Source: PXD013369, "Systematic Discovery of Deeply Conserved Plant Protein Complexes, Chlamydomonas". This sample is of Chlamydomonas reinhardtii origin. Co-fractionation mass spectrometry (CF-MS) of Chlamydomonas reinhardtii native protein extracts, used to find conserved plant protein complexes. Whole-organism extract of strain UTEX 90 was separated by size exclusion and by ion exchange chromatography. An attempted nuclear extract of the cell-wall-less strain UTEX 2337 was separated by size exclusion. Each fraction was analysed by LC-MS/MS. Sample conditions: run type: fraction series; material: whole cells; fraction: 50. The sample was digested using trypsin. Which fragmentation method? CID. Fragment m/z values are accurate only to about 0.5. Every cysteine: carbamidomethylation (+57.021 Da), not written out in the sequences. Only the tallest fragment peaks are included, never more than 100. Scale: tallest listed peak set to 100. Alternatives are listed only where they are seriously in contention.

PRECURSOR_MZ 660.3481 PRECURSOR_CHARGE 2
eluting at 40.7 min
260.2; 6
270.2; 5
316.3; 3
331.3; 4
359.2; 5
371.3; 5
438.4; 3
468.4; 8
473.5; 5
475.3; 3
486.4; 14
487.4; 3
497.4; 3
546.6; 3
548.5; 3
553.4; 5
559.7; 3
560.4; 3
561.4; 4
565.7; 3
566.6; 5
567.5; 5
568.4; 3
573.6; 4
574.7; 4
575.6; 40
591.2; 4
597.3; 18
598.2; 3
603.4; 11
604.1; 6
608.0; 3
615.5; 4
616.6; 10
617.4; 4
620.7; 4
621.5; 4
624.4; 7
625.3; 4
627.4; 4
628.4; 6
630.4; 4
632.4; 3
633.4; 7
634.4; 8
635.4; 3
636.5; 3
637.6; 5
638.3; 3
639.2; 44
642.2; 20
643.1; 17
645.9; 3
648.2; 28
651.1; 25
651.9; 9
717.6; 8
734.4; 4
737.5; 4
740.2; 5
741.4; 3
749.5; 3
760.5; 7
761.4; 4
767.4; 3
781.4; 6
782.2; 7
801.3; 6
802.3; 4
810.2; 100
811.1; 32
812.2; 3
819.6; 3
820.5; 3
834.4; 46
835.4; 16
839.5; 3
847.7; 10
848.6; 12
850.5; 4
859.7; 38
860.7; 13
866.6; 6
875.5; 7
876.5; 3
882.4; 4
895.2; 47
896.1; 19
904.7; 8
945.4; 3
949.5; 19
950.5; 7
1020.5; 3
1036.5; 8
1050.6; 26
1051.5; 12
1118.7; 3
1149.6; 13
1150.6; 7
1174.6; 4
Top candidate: AVVTDPALDGSFK
Confidence: 0.99
Chemical formula: C59H94N14O20
Calculated mass: 1318.6769 Da
Precursor mass error: +3.6 ppm
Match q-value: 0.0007
Protein's organism: Chlamydomonas reinhardtii
Precursor neutral mass: 1318.682 Da
Residues the ladder does not order: A1-V2, A7-L8, G10-K13
Ions assigned: 438.4 (y4), 737.5 (y7), 834.4 (y8), 949.5 (y9), 1050.6 (y10), 1149.6 (y11), 575.6 (y11++), 270.2 (b3), 371.3 (b4), 486.4 (b5), 767.4 (b8), 749.5 (b8-H2O), 487.4 (b5 isotope), 835.4 (y8 isotope), 950.5 (y9 isotope), 1051.5 (y10 isotope), 1150.6 (y11 isotope)